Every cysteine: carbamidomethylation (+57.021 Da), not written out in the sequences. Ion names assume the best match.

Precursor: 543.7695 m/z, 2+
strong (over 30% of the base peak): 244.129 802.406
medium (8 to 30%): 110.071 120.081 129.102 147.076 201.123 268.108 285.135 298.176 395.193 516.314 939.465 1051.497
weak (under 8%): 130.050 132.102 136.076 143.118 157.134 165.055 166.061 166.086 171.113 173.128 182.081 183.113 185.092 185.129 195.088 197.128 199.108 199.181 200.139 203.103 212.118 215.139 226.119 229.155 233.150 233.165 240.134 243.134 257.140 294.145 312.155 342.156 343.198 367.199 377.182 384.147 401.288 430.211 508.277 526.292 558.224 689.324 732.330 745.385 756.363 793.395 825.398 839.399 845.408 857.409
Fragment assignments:
mz,ion
110.071,imm(H)
120.081,imm(F)
132.102,y(1)
257.140,a(2)
285.135,b(2)
342.156,b(3)
401.288,y(3)
516.314,y(4)
745.385,y(6)
802.406,y(7)
939.465,y(8)
Call: FHGNDDRIL, high
Elemental formula: C47H71N15O15
Error: -0.9 ppm
Cleavages seen: 6 of 8
Organism: Caenorhabditis elegans
Observed mass: 1085.524 Da
Residues whose order the peaks leave open: N4-D5, R7-I8

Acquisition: Species of origin: Caenorhabditis elegans. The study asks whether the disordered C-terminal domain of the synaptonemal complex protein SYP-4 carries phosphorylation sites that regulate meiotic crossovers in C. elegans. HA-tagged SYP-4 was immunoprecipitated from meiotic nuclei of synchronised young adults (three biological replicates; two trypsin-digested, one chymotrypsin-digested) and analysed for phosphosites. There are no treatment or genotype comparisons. Sample conditions: strain: syp-4::ha(ie29); gfp::cosa-1(meIs8); genotype: HA-tagged SYP-4, GFP-tagged COSA-1; material: meiotic nuclei from germline; time: young adult (48 hours after L1); medium: peptone-enriched nematode growth medium with E. coli OP50; treatment: bait: anti-HA antibody (SYP-4::HA); extract: anti-HA immunoprecipitation, in-gel digestion. The proteins had been digested by chymotrypsin.